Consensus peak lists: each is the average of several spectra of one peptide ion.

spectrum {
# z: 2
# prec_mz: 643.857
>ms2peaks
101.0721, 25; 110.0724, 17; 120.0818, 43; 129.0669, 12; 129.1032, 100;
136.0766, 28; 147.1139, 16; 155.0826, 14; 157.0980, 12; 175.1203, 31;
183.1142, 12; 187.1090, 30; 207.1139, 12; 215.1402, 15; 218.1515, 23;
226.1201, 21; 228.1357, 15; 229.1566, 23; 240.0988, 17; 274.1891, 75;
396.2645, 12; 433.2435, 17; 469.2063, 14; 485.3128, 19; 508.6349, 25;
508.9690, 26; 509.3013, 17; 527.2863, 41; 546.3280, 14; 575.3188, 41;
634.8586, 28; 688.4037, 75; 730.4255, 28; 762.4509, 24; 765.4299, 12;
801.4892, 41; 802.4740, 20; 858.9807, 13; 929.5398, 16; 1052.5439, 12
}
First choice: VGSNQIISVDVR
Confidence: 0.99
Other contenders: -
Mods: none
Molecular formula: C54H95N17O19
Protein: Transcriptional regulatory protein ZraR (zraR, P14375)
Residues: 265-276
Matched peaks: 101.0721 (Imm-Q), 129.1032 (a2), 157.0980 (b2), 175.1203 (y1), 187.1090 (int SV), 226.1201 (b3-H2O), 274.1891 (y2), 469.2063 (b5-NH3), 575.3188 (y5), 634.8586 (p-H2O++), 688.4037 (y6), 801.4892 (y7), 929.5398 (y8)

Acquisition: The biological material was derived from Escherichia coli. Fragmentation mode: HCD.